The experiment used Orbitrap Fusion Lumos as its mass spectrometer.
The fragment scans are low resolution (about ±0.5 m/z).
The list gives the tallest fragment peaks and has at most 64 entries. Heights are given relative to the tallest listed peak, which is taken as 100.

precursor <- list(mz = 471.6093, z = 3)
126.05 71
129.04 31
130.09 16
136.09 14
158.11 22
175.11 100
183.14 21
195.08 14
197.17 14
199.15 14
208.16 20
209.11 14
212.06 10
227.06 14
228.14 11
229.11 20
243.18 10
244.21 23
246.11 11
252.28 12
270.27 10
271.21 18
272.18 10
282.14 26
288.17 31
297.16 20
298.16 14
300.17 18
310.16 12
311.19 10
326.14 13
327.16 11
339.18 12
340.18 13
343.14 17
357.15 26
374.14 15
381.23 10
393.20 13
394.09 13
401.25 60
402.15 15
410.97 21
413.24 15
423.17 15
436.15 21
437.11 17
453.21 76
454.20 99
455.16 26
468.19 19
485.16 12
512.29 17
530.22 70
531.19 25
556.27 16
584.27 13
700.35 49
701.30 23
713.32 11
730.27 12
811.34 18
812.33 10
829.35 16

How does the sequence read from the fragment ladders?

In neutral form, the 3+ precursor at m/z 471.6093 has a mass of 1411.806 Da.

y ions: C-terminus first, starting mass water plus a proton (19.018):
y1 175.11: +156.09 = R
y2 288.17: +113.06 = L/I
y3 401.25: +113.08 = L/I
y4 530.22: +128.97 = E
y? 700.35: +170.13 = a gap that fits A + V, or G + L/I (order open)
y? 829.35: +129.00 = E
From the last y ion to the whole peptide (MH+): 583.46 = a gap of unknown composition

Here is the b series, read from the N-terminus and starting from a proton (1.007):
b? 485.16: +484.15 = a gap of unknown composition
b? 584.27: +99.11 = V
b? 713.32: +129.05 = E

So far the sequence reads (484.15 Da)VE(170.13 Da)ELLR, with masses in place of the unread parts. Any L could be I.

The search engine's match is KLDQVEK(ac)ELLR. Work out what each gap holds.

Gap 484.15 -> KLDQ (484.265)
Gap 170.13 -> K(ac) (170.106)
Its calculated mass is 1411.803 Da, and the precursor gives 1411.806.

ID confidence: high
Marked peaks: 175.11 = y1, 288.17 = y2, 401.25 = y3, 530.22 = y4, 700.35 = y5, 829.35 = y6, 485.16 = b4, 243.18 = b4^2, 584.27 = b5, 713.32 = b6, 512.29 = y4-H2O, 339.18 = b3-H2O, 340.18 = b3-NH3, 468.19 = b4-NH3, 357.15 = b3 or b6^2, 402.15 = y3 M+1, 531.19 = y4 M+1, 701.30 = y5 M+1